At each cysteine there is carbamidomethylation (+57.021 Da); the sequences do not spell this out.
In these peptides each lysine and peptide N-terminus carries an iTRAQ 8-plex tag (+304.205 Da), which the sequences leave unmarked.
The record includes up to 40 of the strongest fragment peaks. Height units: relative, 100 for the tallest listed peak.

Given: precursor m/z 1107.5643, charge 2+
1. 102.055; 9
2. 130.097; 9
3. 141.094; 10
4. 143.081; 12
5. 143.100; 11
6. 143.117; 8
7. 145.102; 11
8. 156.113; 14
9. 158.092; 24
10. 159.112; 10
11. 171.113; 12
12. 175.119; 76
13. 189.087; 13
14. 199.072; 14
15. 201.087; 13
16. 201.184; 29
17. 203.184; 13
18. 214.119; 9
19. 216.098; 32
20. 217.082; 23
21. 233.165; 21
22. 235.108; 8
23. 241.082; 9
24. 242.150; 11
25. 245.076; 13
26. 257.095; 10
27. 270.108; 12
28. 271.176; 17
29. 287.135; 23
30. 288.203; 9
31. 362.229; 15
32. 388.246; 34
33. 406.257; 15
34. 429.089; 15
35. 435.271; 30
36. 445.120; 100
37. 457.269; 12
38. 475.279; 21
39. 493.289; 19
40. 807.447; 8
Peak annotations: imm. E = 102.055; y1-NH3 = 158.092; y1 = 175.119; AAA internal = 214.119; AVA internal = 242.150; y2-NH3 = 271.176; SQA internal = 287.135; y2 = 288.203; b1 = 406.257; y3 = 435.271; b2-H2O = 475.279; b2 = 493.289; b5 = 807.447
Candidate sequences:
1. TSVSQAVAAAESEEDFLR - strong, 90%
Modified residues: only the fixed ones
Calculated mass: 2213.1119 Da
Share of listed intensity explained: 36%
Cleavages seen: 6 of 17
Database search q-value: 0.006
Source protein: Tubulin polyglutamylase complex subunit 1 (Tpgs1, D4A463)
Residues: 35-52
Observed mass: 2213.114 Da

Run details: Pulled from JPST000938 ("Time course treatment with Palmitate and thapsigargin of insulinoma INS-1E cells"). Sample organism: Rattus rattus. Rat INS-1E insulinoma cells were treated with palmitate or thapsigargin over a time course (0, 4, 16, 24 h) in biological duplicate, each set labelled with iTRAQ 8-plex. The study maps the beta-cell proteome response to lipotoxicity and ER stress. Sample details: material: INS-1E insulinoma cells; strain: INS-1E. Proteolytic enzyme: trypsin. Tandem mass spectra were obtained on LTQ Orbitrap Velos by means of HCD fragmentation.